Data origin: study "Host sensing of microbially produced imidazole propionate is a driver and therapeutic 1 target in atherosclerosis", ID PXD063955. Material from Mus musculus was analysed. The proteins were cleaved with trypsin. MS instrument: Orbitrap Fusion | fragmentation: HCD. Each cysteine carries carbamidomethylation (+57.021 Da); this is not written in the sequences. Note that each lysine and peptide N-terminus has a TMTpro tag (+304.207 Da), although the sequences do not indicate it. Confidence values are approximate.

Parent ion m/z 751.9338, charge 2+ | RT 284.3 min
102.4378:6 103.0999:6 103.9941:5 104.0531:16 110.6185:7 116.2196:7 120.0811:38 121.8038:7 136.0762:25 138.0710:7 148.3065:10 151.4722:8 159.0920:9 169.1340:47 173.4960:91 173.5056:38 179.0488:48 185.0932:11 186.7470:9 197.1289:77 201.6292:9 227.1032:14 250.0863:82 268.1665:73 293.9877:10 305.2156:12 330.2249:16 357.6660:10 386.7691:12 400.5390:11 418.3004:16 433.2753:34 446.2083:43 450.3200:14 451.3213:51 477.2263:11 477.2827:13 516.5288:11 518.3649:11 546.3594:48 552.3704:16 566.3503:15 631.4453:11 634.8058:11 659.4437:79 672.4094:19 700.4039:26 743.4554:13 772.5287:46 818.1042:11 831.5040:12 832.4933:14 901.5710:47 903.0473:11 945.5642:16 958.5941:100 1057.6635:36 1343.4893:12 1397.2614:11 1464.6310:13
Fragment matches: 179.0488 (y1 +C); 250.0863 (y2 +A); 446.2083 (y4 +PV); 433.2753 (b1 +Q); 546.3594 (b2 +L); 659.4437 (b3 +L); 772.5287 (b4 +L); 901.5710 (b5 +E); 958.5941 (b6 +G); 1057.6635 (b7 +V); 518.3649 (a2); 631.4453 (a3); 268.1665 (internal PVA); 305.2156 (cleaved tag)
Best match: QLLLEGVPVAC (99%)
PTMs: only the fixed ones
Theoretical neutral mass: 1501.8499 Da
Explained intensity: 45%
Backbone bonds with an ion: 9 of 10
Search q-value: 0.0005
From protein: Processing of 1, ribonuclease P/MRP family, (S. cerevisiae) (Pop1, Q8K205)
Position in protein: 568-578
Organism: Mus musculus
Measured neutral mass: 1501.853 Da
Termini: one end was not made by the enzyme
Order not shown by the fragments: P8-V9